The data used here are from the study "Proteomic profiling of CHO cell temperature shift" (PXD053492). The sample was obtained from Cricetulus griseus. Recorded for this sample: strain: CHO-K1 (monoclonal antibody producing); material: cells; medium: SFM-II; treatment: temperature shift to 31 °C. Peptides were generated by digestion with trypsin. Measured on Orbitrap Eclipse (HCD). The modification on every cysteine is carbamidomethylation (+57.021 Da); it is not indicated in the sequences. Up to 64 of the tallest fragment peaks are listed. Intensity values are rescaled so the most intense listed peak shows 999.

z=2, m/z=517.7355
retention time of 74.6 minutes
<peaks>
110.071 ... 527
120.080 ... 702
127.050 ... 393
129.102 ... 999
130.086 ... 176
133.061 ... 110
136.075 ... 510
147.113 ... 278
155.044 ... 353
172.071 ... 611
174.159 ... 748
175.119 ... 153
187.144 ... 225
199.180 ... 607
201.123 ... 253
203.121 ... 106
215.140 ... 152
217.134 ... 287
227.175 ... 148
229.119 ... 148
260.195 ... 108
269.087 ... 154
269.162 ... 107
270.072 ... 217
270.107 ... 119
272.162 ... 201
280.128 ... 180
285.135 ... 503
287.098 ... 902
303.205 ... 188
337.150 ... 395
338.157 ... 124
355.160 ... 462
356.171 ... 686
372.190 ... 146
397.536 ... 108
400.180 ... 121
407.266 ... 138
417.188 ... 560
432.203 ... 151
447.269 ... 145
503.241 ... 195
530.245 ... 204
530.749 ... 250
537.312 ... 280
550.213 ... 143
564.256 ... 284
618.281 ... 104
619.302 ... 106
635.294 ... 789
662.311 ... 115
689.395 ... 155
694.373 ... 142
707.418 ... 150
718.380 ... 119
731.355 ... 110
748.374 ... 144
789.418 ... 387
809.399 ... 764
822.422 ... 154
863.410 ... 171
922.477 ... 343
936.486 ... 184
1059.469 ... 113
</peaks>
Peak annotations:
133.061: y1
280.128: y2
417.188: y3
564.256: y4
635.294: y5
748.374: y6
863.410: y7
432.203: y7²⁺
172.071: b2
287.098: b3
400.180: b4
618.281: b6
731.355: y6-NH3
155.044: b2-NH3
269.087: b3-H2O
270.072: b3-NH3
372.190: a4
356.171: internal AFH
503.241: internal AFHF
110.071: immonium H
120.080: immonium F
Assignment: GNDIAFHFN, probability 0.99
Precursor mass error: -5.1 ppm
Share of listed intensity explained: 39%
Neutral mass: 1033.456 Da
Cleavage: one end was not made by the enzyme